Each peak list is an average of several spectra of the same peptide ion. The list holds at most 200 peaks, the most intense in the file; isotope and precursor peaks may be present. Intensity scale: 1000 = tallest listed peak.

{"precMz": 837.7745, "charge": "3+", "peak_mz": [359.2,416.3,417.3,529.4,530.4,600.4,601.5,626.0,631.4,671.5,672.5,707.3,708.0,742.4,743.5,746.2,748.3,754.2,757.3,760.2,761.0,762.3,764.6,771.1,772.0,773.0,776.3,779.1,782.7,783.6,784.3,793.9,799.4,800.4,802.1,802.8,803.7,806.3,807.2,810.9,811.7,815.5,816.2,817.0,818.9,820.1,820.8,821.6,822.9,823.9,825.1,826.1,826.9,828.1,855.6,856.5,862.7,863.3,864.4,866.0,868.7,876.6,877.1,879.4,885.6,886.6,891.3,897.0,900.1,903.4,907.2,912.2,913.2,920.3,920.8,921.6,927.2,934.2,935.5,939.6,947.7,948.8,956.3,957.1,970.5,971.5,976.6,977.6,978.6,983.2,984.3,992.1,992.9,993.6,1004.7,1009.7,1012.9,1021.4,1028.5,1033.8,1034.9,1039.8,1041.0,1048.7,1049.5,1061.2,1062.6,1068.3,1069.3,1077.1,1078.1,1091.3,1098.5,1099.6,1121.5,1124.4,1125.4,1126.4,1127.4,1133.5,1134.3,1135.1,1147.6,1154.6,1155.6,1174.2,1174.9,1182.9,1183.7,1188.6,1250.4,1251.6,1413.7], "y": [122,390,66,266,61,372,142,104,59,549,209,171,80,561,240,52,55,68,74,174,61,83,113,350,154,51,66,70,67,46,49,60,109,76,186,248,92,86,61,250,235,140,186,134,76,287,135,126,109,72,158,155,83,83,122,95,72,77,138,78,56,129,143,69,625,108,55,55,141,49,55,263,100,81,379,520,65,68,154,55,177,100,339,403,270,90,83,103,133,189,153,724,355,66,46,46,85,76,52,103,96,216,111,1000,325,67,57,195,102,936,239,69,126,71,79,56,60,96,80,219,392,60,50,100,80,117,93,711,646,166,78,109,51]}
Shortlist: {"ILQNSHGIEEEYQDLAAALGLVK": "99%"}
Mods: none
Molecular formula: C111H179N29O37
Cleavages seen: 15 of 22
Source protein: Rho guanine nucleotide exchange factor 2 (Arhgef2, Q5FVC2)
Position in protein: 402-424
Taxon: Rattus norvegicus
Marked peaks:
- 359.2: y3
- 416.3: y4
- 417.3: y4 13C
- 529.4: y5
- 530.4: y5 13C
- 600.4: y6
- 601.5: y6 13C
- 626.0: b11++
- 631.4: y12++
- 671.5: y7
- 672.5: y7 13C
- 707.3: b12++
- 742.4: y8
- 743.5: y8 13C
- 771.1: b13++
- 825.1: y15++
- 855.6: y9
- 876.6: b15-H2O++
- 885.6: b15++
- 920.8: b16++
- 956.3: b17++
- 970.5: y10
- 971.5: y10 13C
- 978.6: y18++
- 992.1: b18++
- 1048.7: b19++
- 1077.1: b20++
- 1098.5: y11
- 1099.6: y11 13C
- 1121.5: b10
- 1133.5: b21++
- 1182.9: b22++
- 1413.7: b12

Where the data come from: The specimen is from Rattus norvegicus. Note that fragmentation was by CID. Low-resolution MS/MS; allow 0.5 m/z on fragment masses.